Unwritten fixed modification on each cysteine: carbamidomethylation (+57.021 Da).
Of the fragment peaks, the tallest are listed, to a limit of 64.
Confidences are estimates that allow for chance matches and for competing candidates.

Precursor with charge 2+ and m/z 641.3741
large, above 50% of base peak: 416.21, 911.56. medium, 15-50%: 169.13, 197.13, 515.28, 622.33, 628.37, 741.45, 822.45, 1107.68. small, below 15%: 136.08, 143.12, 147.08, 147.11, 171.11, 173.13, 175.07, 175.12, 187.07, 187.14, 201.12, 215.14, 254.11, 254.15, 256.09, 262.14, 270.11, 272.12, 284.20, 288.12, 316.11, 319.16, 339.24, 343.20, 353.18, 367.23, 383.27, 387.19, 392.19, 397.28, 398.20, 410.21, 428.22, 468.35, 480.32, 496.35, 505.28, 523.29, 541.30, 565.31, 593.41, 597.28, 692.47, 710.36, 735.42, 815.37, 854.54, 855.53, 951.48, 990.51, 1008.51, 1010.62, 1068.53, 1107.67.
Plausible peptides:
1. SSPVGIILVPGDK (secure, 99%)
Mods: none
Chemical formula: C58H100N14O18
Matched intensity: 75%
Bond coverage: 11 of 12
Protein's organism: Trichoplusia ni
Precursor neutral mass: 1280.734 Da
Order not fixed by the main ion series: none
What each peak is:
- internal-GI-28, 143.12
- a2, 147.08
- y1, 147.11
- internal-PV-28, 169.13
- internal-GI, 171.11
- b2, 175.07
- internal-PV, 197.13
- b3-18, 254.11
- internal-PVG, 254.15
- y2, 262.14
- internal-PGD, 270.11
- b3, 272.12
- internal-GII, 284.20
- y3, 319.16
- b4-18, 353.18
- internal-PVGI, 367.23
- internal-VGII, 383.27
- internal-GIIL, 397.28
- y4-18, 398.20
- b5-18, 410.21
- y4, 416.21
- b5, 428.22
- internal-PVGII, 480.32
- y5, 515.28
- b6-18, 523.29
- b6, 541.30
- internal-PVGIIL, 593.41
- y6, 628.37
- y7, 741.45
- y8, 854.54
- y9, 911.56
- y10, 1010.62
- y11, 1107.68

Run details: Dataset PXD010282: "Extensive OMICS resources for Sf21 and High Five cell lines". Species listed for the study: Spodoptera frugiperda and Trichoplusia ni. Proteogenomic resource study building genome assemblies and gene predictions for the insect cell lines Sf21 (Spodoptera frugiperda) and High Five (Trichoplusia ni). Deep proteomes of each cell line were acquired to validate predicted genes; there is no experimental treatment. Recorded for this sample: strain: High Five; material: cells; extract: tryptic peptides, high pH reversed-phase prefractionated; method: MaxQuant Andromeda peak list, HCD FTMS. The peptides come from proteins digested with trypsin. Charge deconvolution was applied to those fragments whose charge was readable.